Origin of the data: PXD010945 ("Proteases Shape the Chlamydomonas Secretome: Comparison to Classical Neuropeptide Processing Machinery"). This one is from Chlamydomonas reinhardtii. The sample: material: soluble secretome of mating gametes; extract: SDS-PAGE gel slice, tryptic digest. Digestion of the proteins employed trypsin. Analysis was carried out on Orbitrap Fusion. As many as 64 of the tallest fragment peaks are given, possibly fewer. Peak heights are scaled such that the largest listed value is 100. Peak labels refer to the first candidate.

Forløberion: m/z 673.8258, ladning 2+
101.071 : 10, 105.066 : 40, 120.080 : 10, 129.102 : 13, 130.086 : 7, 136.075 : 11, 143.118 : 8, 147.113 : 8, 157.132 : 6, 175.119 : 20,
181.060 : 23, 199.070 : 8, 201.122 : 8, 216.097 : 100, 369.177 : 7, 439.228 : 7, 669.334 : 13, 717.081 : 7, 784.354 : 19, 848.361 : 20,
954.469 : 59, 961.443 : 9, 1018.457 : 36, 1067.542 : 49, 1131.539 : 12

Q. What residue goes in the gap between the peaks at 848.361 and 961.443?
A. Between the peaks lies a gap of 113.082, matching leucine or isoleucine (L/I), for which the residue mass is 113.084.

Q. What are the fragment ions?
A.
101.07 imm(Q)
120.08 imm(F)
136.08 imm(Y)
175.12 y1
199.07 b2-NH3
216.10 b2
369.18 b4-NH3
439.23 y3
669.33 y5-CH4SO
848.36 y6
954.47 y8-CH4SO
961.44 y7
1018.46 y8
1067.54 y9-CH4SO
1131.54 y9

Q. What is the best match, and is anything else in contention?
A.
1. SQLGLDM[Oxidation]FTYR - 99%

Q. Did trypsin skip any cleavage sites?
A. It has none.

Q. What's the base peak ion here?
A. What appears at m/z 216.097 is b2, namely the first 2 residues (SQ), charge 1+.

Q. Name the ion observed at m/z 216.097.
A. The signal at m/z 216.097 corresponds to b2, namely the first 2 residues (SQ), charge 1+.